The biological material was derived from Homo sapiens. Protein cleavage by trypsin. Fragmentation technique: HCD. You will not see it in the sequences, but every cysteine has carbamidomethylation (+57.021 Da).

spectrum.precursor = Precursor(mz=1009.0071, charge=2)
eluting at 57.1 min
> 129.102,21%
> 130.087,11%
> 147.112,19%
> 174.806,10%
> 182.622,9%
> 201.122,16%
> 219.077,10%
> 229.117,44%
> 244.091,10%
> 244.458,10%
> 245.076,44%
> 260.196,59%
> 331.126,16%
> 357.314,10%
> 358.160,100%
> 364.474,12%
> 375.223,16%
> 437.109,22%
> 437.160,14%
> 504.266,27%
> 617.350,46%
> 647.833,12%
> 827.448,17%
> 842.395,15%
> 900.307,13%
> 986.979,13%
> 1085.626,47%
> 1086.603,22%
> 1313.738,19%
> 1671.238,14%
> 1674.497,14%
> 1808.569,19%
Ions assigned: {"147.112": "y1", "260.196": "y2", "375.223": "y3", "504.266": "y4", "617.350": "y5", "1085.626": "y9", "1313.738": "y11", "229.117": "b2", "358.160": "b3", "129.102": "y1-H2O", "130.087": "y1-NH3", "827.448": "y7-NH3", "201.122": "a2", "219.077": "internal MS", "244.091": "internal QD", "245.076": "internal DE", "331.126": "internal SQD"}
Best candidate: IDEMSQDILQQVLEDIK (0.99)
Modifications: none | Molecular formula: C86H145N21O32S | Monoisotopic mass: 2016.0085 Da | Error: -4.4 ppm | Organism: Homo sapiens | Precursor neutral mass: 2016.000 Da | Order not shown by the fragments: I1-D2, M4-Q6, D7-I8, L9-V12